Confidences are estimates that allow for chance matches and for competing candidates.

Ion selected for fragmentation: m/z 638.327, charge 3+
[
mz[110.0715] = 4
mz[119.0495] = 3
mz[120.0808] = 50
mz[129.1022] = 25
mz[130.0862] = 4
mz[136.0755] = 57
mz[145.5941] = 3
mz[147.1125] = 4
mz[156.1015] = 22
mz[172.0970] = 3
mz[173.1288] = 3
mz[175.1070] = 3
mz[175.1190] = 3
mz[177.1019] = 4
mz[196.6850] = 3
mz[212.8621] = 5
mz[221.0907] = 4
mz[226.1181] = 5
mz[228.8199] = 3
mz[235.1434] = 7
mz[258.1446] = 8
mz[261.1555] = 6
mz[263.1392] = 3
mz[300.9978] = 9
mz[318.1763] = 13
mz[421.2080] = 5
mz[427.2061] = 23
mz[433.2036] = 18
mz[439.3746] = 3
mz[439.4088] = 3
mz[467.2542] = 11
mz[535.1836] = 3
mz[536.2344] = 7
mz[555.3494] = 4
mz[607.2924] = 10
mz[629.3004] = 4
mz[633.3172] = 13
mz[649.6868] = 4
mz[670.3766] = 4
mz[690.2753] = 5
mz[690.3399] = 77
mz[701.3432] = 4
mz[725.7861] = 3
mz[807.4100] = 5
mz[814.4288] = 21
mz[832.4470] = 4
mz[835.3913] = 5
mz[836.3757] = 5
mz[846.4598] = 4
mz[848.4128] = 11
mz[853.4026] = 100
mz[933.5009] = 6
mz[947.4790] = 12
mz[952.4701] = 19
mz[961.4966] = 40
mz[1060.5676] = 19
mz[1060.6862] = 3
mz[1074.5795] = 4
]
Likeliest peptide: IKEAIDSGFVYGK(lac)DGNK - probable, 90%
Elemental formula: C85H133N21O29
Calculated monoisotopic mass: 1911.9578 Da
Explained intensity: 77%
Order taken from the database: I1-I5, S7-G8
Assigned peaks: y7 (853.4026) | y6 (690.3399) | imm(Y) (136.0755) | imm(F) (120.0808) | b9 (961.4966) | y1-H2O (129.1022) | y7^2 (427.2061) | b8 (814.4288) | b10 (1060.5676) | y8 (952.4701) | y4 (433.2036) | y5 (633.3172) | y3 (318.1763) | internal-KE (258.1446) | internal-VY-CO (235.1434) | internal-YGK(lac)D (536.2344) | a9 (933.5009) | y2 (261.1555) | y7-H2O (835.3913) | internal-YGK(lac) (421.2080) | y7-NH3 (836.3757) | b6 (670.3766) | internal-YG (221.0907) | b5 (555.3494) | y1 (147.1125) | y1-NH3 (130.0862) | internal-VY (263.1392)

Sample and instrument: This sample is of Frankliniella sp. BIOUG14947-G11 origin. Survey of lysine lactylation across the proteome of the western flower thrips, a vector of plant viruses. Whole thrips proteins were digested and lactylated peptides were enriched with an anti-lactyllysine antibody; there are no experimental groups. Digestion protease: trypsin. Run on Q Exactive HF, fragmented with HCD.